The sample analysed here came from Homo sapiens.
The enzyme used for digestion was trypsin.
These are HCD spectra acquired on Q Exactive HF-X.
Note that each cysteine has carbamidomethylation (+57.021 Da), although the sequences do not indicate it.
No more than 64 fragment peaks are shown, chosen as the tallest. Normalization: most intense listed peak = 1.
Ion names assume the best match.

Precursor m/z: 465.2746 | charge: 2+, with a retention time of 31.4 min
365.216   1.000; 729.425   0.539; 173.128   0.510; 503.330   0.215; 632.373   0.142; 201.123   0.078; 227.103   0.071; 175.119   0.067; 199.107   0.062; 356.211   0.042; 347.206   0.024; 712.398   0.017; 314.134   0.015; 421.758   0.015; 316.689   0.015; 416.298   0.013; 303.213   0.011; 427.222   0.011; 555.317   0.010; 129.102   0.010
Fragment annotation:
ion	m/z
y1 +R	175.119
y2 +K	303.213
y3 +L	416.298
y4 +S	503.330
y5 +E	632.373
y5^2+	316.689
y6 +P	729.425
y6^2+	365.216
y7^2+ +L	421.758
b2 +SL	201.123
b4 +PE	427.222
y6-17	712.398
y6-18^2+	356.211
a2	173.128
int(PE-28)	199.107
int(PE)	227.103
int(PES)	314.134
int(PESLK)	555.317
Candidate sequences: {"SLPESLKR": 0.99}
Modified residues: none; Chemical formula: C40H72N12O13; Monoisotopic mass: 928.5342 Da; Mass error: +0.5 ppm; Backbone bonds with an ion: 7 of 7; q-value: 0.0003; Source protein: Complement C3 (C3, P01024); Taxon: Homo sapiens; Termini: one end was not made by the enzyme; Order taken from the database: none